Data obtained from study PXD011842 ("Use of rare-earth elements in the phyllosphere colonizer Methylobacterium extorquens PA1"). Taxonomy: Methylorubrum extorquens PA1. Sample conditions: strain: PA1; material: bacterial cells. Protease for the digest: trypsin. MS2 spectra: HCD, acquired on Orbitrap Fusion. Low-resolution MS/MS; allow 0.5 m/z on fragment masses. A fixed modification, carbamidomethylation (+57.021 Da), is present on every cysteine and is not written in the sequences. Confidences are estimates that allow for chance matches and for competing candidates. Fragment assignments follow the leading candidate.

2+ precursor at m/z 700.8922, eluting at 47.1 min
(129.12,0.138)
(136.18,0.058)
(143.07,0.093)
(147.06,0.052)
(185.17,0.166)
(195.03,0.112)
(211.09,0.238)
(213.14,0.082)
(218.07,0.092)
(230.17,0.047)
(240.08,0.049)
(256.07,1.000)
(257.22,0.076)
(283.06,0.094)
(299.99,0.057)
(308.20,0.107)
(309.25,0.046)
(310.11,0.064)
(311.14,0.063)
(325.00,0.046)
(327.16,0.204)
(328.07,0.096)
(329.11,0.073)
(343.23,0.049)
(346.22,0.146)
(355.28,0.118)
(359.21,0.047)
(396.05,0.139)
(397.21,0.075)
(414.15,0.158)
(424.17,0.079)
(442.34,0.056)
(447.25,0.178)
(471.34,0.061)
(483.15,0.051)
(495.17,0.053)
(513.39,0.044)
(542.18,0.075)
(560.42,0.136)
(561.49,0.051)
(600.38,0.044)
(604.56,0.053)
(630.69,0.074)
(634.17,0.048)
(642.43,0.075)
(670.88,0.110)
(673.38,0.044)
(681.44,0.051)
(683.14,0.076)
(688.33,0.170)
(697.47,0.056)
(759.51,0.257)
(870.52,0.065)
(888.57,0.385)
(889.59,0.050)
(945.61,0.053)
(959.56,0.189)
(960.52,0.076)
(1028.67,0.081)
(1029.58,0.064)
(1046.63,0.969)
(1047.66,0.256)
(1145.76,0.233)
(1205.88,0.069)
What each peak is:
- 129.12: y1-H2O
- 143.07: b2
- 147.06: y1
- 218.07: y2
- 256.07: b3
- 346.22: y3
- 355.28: b4
- 442.34: b5
- 447.25: y4
- 513.39: b6
- 560.42: y5
- 561.49: y5 isotope
- 642.43: b7
- 688.33: y6
- 759.51: y7
- 870.52: y8-H2O
- 888.57: y8
- 889.59: y8 isotope
- 959.56: y9
- 960.52: y9 isotope
- 1028.67: y10-H2O
- 1046.63: y10
- 1047.66: y10 isotope
- 1145.76: y11
Best match: AALVSAEAQLTQAK [99%]
PTMs: none
Formula: C60H105N17O21
Calculated mass: 1399.7671 Da
Backbone bonds with an ion: 12 of 13
Measured neutral mass: 1399.770 Da
Stretches of unproven order: none